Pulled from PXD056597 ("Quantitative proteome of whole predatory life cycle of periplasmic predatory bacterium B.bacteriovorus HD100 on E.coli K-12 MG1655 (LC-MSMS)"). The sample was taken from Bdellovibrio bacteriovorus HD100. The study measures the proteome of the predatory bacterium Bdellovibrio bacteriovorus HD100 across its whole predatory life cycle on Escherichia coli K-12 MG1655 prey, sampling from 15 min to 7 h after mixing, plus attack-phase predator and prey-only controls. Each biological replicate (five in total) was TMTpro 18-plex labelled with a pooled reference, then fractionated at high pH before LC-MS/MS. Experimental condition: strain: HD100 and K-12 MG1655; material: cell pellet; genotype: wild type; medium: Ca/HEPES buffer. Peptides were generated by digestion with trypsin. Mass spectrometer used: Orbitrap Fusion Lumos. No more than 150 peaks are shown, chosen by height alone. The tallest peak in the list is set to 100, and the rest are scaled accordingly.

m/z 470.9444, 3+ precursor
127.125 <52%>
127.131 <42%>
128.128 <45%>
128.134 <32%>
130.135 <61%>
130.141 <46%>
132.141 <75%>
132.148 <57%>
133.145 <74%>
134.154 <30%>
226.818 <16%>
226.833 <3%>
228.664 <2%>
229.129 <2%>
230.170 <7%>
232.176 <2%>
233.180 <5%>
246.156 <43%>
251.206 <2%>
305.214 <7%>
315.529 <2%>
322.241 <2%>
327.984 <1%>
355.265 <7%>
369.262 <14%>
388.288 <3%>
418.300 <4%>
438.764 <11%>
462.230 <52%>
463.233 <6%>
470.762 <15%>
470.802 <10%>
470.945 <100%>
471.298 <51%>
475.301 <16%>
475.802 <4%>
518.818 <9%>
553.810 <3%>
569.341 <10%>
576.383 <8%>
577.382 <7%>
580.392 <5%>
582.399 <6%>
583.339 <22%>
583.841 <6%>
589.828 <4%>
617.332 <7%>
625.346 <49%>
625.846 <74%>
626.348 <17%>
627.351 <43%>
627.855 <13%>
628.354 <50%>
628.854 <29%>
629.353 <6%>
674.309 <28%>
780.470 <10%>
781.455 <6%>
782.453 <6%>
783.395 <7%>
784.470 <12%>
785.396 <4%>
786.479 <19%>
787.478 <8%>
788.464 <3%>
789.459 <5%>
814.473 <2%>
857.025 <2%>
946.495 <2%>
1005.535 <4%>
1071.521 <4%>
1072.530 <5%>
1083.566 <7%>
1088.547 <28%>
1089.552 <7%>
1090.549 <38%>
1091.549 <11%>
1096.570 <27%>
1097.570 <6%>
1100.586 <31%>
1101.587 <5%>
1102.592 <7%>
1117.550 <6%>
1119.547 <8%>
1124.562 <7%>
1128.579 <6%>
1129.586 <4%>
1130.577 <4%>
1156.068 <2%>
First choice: [TMTpro]-K[TMTpro]PDSEAR, 0.80; alternatively something unlisted, 0.20
Measured neutral mass: 1409.811 Da
Ions assigned: 246.156 -> y2 +AR; 462.230 -> y4 +SE; 674.309 -> y6 +PD; 369.262 -> b1++ +[TMTpro]-K[TMTpro]; 475.301 -> b3++ +PD; 518.818 -> b4++ +S; 583.339 -> b5++ +E; 229.129 -> y2-NH3; 470.945 -> precursor+++; 305.214 -> intact tag; 127.125 -> reporter; 127.131 -> reporter; 128.128 -> reporter; 128.134 -> reporter; 130.135 -> reporter; 130.141 -> reporter; 132.141 -> reporter; 132.148 -> reporter; 133.145 -> reporter; 134.154 -> reporter; 463.233 -> y4 isotope; 475.802 -> b3++ isotope; 583.841 -> b5++ isotope